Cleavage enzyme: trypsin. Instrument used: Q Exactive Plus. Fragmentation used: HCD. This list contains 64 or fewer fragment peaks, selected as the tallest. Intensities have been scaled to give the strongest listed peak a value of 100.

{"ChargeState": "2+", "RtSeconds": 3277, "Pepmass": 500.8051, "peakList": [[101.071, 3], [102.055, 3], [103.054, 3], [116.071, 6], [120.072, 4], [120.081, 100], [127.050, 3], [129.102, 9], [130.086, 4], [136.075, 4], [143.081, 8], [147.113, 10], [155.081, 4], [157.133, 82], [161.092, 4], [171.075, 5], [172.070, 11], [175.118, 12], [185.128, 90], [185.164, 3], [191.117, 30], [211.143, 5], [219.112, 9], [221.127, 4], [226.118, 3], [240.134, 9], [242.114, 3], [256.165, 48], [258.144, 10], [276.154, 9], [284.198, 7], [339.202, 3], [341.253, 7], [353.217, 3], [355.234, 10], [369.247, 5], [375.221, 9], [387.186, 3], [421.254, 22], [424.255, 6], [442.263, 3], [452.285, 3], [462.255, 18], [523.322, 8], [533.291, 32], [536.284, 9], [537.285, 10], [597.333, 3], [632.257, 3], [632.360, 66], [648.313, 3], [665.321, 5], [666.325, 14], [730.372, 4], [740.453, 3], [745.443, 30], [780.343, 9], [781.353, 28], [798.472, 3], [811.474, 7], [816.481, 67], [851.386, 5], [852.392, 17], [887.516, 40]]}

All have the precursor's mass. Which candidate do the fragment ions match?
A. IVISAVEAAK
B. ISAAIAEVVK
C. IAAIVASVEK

Answer C: IAAIVASVEK. Looking at matched b and y ions, we get 2 for A, 2 for B and 12 for C.

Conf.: very strong, 99%
Peaks accounted for: imm E at 102.06, y1-H2O at 129.10, y1-NH3 at 130.09, internal-AA at 143.08, y1 at 147.11, a2 at 157.13, b2 at 185.13, b3 at 256.17, y2-H2O at 258.14, y2 at 276.15, internal-AIV at 284.20, a4 at 341.25, internal-AAIV at 355.23, b4 at 369.25, y3 at 375.22, internal-ASVE at 387.19, y4 at 462.26, y5 at 533.29, y6 at 632.36, y7 at 745.44, y8-H2O at 798.47, y8 at 816.48, y9 at 887.52